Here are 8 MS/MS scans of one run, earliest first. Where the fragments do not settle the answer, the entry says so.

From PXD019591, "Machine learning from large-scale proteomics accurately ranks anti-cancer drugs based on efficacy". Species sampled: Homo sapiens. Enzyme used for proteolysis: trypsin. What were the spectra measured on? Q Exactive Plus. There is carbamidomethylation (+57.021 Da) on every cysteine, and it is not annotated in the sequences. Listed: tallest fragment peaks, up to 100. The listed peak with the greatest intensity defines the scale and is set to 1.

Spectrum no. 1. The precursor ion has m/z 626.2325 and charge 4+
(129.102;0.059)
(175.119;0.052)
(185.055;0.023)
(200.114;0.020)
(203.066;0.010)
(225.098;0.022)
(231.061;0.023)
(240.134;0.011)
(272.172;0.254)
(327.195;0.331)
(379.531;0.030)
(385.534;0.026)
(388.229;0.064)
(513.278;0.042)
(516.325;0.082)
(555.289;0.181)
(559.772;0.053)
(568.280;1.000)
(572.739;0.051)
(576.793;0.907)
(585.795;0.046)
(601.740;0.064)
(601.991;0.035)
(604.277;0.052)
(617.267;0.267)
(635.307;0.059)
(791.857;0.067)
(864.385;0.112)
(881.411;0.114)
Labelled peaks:
175.119	y1+
203.066	a2+
231.061	b2+
327.195	y5++
385.534	y9+++
388.229	y3+
513.278	y8++
516.325	y4+
601.740	precursor-H3PO4++++
601.991	precursor-H3PO4++++ iso1
635.307	y10++
791.857	y13-H3PO4++
Sequences that fit:
#1 DDS(ph)HSAEDS(ph)EDEKEDHKNVR | about even, 45%
#2 DDSHS(ph)AEDS(ph)EDEKEDHKNVR | about even, 40%
#3 DDS(ph)HS(ph)AEDSEDEKEDHKNVR | less likely, 5%
Too few site-determining ions to place the modification firmly.
From protein: Nuclear ubiquitous casein and cyclin-dependent kinase substrate 1 (NUCKS1, Q9H1E3)

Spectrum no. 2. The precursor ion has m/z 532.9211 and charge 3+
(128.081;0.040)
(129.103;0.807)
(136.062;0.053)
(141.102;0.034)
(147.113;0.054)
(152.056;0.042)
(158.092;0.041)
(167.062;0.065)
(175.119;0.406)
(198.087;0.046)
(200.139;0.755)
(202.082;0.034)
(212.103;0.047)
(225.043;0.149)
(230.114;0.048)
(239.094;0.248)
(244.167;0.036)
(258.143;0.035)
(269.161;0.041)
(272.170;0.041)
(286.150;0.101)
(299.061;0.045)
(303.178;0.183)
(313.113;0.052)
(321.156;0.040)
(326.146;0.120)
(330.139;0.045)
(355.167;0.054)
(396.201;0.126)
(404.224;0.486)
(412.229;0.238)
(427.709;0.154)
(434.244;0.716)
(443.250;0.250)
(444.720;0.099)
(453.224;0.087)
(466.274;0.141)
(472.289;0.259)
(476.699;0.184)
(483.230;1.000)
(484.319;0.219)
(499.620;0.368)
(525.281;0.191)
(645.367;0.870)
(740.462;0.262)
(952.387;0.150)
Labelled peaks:
158.092	y1-NH3+
175.119	y1+
200.139	b2+
202.082	int. SN
212.103	int. QT-H2O
230.114	int. QT
239.094	b4-H2O++
269.161	b3-H3PO4+
286.150	y2-NH3+
303.178	y2+
330.139	int. QSN
404.224	y3+
427.709	b8-H3PO4++
476.699	b8++
525.281	b5-H3PO4+
645.367	y5+
952.387	b8+
Sequences that fit:
#1 KAS(ph)QQSNQIQTQR | about even, 60%
#2 KASQQS(ph)NQIQTQR | about even, 40%
Too few site-determining ions to place the modification firmly.
From protein: CTD small phosphatase-like protein 2 (CTDSPL2, Q05D32)

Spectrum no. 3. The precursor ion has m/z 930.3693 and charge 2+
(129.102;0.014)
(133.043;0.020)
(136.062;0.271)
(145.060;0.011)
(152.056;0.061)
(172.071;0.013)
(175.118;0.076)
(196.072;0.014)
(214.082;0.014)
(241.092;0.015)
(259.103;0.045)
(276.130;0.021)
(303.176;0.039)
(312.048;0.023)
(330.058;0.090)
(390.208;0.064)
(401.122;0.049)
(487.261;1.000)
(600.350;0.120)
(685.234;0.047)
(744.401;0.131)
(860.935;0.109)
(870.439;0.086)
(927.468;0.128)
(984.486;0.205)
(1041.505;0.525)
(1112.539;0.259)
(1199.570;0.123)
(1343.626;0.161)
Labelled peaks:
133.043	immonium C(cam)
145.060	int. GS
172.071	b3+
175.118	y1+
241.092	b4-H2O+
259.103	b4+
303.176	y2+
390.208	y3+
401.122	b5-H2O+
487.261	y4+
600.350	y5+
744.401	y7+
870.439	y9-H3PO4+
927.468	y10-H3PO4+
984.486	y11-H3PO4+
1041.505	y12-H3PO4+
1112.539	y13-H3PO4+
1199.570	y14-H3PO4+
1343.626	y16-H3PO4+
Sequences that fit:
#1 GGGSCSGSAGGGGS(ph)GSLPSQR | highly likely, 95%
Matched intensity: 82% | Cleavages seen: 8 of 20 | From protein: Protein CASC3 (CASC3, O15234)

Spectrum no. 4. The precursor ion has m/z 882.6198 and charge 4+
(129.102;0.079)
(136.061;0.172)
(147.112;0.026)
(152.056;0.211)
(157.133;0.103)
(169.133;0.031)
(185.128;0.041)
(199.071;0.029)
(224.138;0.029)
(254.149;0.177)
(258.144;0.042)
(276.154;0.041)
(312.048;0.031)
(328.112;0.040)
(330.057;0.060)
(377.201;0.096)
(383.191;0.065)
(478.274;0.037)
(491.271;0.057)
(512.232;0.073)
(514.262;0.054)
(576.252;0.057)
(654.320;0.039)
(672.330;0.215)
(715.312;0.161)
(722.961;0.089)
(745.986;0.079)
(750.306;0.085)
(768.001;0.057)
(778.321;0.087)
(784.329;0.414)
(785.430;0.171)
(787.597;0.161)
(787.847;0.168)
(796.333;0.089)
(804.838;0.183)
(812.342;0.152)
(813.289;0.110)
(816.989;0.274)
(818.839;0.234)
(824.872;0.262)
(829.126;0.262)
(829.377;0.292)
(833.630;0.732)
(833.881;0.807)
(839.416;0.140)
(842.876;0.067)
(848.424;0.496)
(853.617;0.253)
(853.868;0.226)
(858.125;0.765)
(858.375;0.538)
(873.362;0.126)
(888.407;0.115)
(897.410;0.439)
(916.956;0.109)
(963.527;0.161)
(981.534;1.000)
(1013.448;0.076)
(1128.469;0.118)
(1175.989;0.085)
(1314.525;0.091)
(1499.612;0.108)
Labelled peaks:
129.102	y1-H2O+
147.112	y1+
157.133	a2+
185.128	b2+
254.149	b3-H3PO4+
258.144	y2-H2O+
276.154	y2+
377.201	y3+
383.191	b4-H3PO4+
491.271	y9++
512.232	b5-H3PO4+
514.262	y4+
654.320	y6-H2O+
672.330	y6+
750.306	b14-H3PO4++
813.289	int. PYRNS(ph)D
818.839	b15-H3PO4++
848.424	y15-H3PO4++
858.125	precursor-H3PO4++++
858.375	precursor-H3PO4++++ iso1
888.407	y15-H2O++
897.410	y15++
916.956	y16-H3PO4++
963.527	y9-H2O+
981.534	y9+
1013.448	b9-H3PO4+
1128.469	b10-H3PO4+
1314.525	b12-H3PO4+
1499.612	b14-H3PO4+
Sequences that fit:
#1 ALS(ph)EEKDEEDGENAHPYRNS(ph)DPVIGTHTEK | almost certain, 98%
Matched intensity: 48% | Cleavages seen: 8 of 29 | From protein: SAM domain-containing protein SAMSN-1 (SAMSN1, Q9NSI8)

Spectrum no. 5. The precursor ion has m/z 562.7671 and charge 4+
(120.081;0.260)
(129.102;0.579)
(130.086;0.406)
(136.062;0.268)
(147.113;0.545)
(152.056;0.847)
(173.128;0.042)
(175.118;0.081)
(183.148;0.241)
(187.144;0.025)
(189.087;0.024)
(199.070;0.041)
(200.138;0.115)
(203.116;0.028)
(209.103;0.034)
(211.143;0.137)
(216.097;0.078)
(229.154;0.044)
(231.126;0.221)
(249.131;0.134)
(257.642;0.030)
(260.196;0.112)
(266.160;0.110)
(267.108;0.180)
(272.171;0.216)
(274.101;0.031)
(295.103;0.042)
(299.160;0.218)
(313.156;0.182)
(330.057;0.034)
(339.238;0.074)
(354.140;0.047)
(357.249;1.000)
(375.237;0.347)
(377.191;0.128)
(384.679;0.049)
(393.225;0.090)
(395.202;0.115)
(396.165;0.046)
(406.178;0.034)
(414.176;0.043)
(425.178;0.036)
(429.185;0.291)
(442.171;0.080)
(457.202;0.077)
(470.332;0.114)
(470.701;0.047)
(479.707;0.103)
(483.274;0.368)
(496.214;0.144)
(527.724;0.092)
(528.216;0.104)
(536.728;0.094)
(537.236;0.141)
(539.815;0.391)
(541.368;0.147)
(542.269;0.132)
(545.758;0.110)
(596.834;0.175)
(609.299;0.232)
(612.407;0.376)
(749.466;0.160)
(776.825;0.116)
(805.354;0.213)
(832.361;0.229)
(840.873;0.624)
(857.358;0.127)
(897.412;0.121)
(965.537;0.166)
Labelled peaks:
120.081	immonium F
129.102	y1-H2O+
130.086	y1-NH3+
147.113	y1+
183.148	int. IP-CO
209.103	int. HA
211.143	int. IP
216.097	int. TN
249.131	b2-NH3+
260.196	y2+
266.160	b2+
267.108	int. HE
339.238	y3-H2O+
354.140	int. SEH
357.249	y3+
375.237	y7++
377.191	b3-H2O+
393.225	int. HAAI
395.202	b3+
396.165	int. HEF-H2O
414.176	int. HEF
425.178	int. SEHA
429.185	b7-H3PO4++
470.332	y4+
479.707	b8-H3PO4++
483.274	y9++
536.728	b9-H3PO4++
539.815	y10++
541.368	y5+
542.269	b4+
596.834	y11++
612.407	y6+
749.466	y7+
805.354	b14-H3PO4++
840.873	b15-H3PO4++
857.358	b7-H3PO4+
897.412	b16-H3PO4++
965.537	y9+
Sequences that fit:
#1 KHEFMS(ph)DTNLSEHAAIPLK | almost certain, 98%
Matched intensity: 68% | Cleavages seen: 13 of 18 | From protein: Dedicator of cytokinesis protein 2 (DOCK2, Q92608)

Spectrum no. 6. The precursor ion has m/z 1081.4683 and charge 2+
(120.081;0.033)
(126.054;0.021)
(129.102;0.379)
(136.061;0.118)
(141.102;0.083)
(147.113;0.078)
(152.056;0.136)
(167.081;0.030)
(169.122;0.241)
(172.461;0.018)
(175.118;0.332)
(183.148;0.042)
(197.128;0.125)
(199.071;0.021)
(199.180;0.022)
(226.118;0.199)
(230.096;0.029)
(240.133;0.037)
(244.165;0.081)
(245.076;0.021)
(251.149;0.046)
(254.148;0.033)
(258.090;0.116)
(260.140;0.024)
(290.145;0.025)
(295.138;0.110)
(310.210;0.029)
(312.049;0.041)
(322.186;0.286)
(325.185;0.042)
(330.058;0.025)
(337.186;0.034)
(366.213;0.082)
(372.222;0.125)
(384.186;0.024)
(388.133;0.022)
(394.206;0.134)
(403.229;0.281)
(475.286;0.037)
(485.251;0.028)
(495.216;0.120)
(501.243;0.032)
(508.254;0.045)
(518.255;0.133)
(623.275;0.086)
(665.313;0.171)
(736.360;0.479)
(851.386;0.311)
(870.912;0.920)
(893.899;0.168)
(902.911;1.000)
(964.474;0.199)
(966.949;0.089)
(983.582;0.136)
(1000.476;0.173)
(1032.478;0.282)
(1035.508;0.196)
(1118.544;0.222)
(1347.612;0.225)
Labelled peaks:
120.081	immonium F
175.118	y1+
226.118	int. PAG
260.140	b2+
290.145	y2+
403.229	y3+
485.251	b5+
518.255	y4+
736.360	y6+
851.386	y7+
902.911	y17-H3PO4++
964.474	y8+
966.949	y18-H3PO4++
1032.478	precursor-H3PO4++
1035.508	y9+
1118.544	y10-CH4SO+
1347.612	y12-CH4SO+
Sequences that fit:
#1 MKPAGS(ph)VNDM(ox)ALDAFDLDR | almost certain, 99%
Matched intensity: 47% | Cleavages seen: 10 of 18 | From protein: Ena/VASP-like protein (EVL, Q9UI08)

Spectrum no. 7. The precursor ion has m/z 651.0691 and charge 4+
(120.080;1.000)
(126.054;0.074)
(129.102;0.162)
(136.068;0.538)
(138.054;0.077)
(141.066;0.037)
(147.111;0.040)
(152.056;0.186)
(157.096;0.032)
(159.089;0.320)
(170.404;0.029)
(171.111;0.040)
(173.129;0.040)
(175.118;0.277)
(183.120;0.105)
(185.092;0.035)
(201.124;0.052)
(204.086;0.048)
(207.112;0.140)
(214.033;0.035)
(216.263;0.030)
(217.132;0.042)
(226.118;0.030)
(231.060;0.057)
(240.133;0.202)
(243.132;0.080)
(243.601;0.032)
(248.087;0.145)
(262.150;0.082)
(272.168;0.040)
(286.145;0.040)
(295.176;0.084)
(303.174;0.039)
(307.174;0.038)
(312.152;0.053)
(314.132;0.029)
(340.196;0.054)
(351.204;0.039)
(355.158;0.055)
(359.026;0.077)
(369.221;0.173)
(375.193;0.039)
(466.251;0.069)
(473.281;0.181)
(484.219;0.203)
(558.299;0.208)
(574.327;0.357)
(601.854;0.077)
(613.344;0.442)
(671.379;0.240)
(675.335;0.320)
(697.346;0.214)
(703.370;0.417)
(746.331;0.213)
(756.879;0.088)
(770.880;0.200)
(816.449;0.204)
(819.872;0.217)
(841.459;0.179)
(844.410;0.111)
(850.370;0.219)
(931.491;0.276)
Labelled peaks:
120.080	immonium F
175.118	y1+
226.118	int. GPA
295.176	b3-H3PO4+
303.174	y2+
314.132	b6-NH3++
473.281	y4+
574.327	y5+
697.346	b14-H3PO4++
703.370	y6+
746.331	b14++
770.880	b15-H3PO4++
816.449	y7+
819.872	b15++
844.410	b16-H3PO4++
Sequences that fit:
#1 S(ph)PKPGPAPHDQELGFFLETGLQR | highly likely, 90%
Matched intensity: 39% | Cleavages seen: 8 of 22 | From protein: Tetratricopeptide repeat protein 7B (TTC7B, Q86TV6)

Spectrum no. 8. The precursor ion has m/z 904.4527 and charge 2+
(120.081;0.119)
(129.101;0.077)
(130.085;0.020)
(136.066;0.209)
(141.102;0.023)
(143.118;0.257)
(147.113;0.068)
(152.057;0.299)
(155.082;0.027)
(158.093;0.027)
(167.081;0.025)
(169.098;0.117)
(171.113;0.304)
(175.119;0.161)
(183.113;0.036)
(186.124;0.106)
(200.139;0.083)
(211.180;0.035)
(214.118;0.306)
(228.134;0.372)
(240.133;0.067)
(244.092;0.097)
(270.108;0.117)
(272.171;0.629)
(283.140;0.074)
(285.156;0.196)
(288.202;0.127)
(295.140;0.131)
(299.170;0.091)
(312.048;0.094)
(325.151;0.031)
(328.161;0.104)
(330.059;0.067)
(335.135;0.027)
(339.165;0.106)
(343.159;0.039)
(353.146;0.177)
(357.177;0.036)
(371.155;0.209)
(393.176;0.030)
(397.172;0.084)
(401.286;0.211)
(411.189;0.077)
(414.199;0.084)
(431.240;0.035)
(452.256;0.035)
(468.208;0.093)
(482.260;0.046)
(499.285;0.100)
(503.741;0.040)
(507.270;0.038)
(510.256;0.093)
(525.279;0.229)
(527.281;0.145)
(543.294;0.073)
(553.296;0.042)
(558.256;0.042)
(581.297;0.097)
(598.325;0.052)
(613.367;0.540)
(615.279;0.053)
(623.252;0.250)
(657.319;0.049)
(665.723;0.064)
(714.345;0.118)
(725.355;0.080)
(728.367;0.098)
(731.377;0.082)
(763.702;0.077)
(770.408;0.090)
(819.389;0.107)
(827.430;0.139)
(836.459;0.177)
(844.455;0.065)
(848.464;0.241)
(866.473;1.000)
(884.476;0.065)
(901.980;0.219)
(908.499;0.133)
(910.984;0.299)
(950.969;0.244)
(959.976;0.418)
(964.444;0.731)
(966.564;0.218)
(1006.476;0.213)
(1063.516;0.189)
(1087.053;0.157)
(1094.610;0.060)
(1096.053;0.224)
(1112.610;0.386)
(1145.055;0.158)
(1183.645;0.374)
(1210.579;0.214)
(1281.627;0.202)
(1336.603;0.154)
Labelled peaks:
120.081	immonium F
143.118	a2+
158.093	y1-NH3+
171.113	b2+
175.119	y1+
200.139	int. NL-CO
228.134	int. NL
244.092	int. EN
288.202	y2+
299.170	int. NLA
339.165	int. IEN-H2O
357.177	int. IEN
397.172	b4-NH3+
401.286	y3+
414.199	b4+
499.285	y4-NH3+
510.256	b5-NH3+
527.281	b5+
581.297	b6-NH3+
598.325	b6+
613.367	y5+
728.367	b7-NH3+
770.408	y14-H3PO4++
819.389	y14++
827.430	b8-NH3+
844.455	b8+
866.473	y8-H3PO4+
964.444	y8+
1063.516	y9+
1112.610	y10-H3PO4+
1183.645	y11-H3PO4+
1210.579	y10+
1281.627	y11+
Sequences that fit:
#1 GIENLAFVPSS(ph)PDILR | highly likely, 85%
#2 GIENLAFVPS(ph)SPDILR | less likely, 10%
Too few site-determining ions to place the modification firmly.
Matched intensity: 46% | Cleavages seen: 10 of 15 | From protein: Solute carrier organic anion transporter family member 4C1 (SLCO4C1, Q6ZQN7)